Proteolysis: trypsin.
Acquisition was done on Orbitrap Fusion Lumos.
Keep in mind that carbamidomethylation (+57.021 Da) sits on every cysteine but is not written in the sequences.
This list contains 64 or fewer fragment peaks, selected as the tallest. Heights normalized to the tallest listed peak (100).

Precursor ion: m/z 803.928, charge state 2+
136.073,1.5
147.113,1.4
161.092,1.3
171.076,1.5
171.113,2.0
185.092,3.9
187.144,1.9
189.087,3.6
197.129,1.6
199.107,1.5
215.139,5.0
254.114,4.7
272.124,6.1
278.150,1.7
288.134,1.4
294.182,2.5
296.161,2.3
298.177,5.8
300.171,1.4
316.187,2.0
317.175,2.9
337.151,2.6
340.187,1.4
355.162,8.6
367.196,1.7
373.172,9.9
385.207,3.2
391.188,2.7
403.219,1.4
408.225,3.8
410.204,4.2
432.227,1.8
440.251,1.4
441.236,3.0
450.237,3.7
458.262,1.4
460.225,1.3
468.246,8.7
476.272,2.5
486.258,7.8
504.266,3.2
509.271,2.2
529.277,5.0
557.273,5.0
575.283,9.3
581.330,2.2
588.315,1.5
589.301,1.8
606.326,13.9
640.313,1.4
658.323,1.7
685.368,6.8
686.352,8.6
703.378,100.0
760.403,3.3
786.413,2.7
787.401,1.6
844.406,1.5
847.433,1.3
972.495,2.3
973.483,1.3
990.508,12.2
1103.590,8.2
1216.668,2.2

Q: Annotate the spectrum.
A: 147.113 (y1) | 294.182 (y2) | 408.225 (y3) | 509.271 (y4) | 606.326 (y5) | 703.378 (y6) | 990.508 (y8) | 1103.590 (y9) | 1216.668 (y10) | 189.087 (b2) | 391.188 (b4) | 504.266 (b5) | 588.315 (y5-H2O) | 589.301 (y5-NH3) | 685.368 (y6-H2O) | 686.352 (y6-NH3) | 786.413 (y7-H2O) | 787.401 (y7-NH3) | 972.495 (y8-H2O) | 973.483 (y8-NH3) | 171.076 (b2-H2O) | 272.124 (b3-H2O) | 373.172 (b4-H2O) | 486.258 (b5-H2O) | 161.092 (a2) | 476.272 (a5) | 171.113 (TP-CO internal) | 187.144 (TL-CO internal) | 197.129 (TL-H2O internal) | 199.107 (TP internal) | 215.139 (TL internal) | 278.150 (TPP-H2O internal) | 288.134 (WT internal) | 296.161 (TPP internal) | 298.177 (TTL-H2O internal) | 300.171 (IW internal) | 316.187 (TTL internal) | 403.219 (STTL internal) | 410.204 (PPTN internal) | 557.273 (PPTNF internal)

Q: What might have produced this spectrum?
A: TSTTLIWTPPTNFK
Probability: 99%

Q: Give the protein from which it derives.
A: Reelin domain-containing protein (g.28796, A0A1B6GM54, Cuerna arida), residues 125 to 138.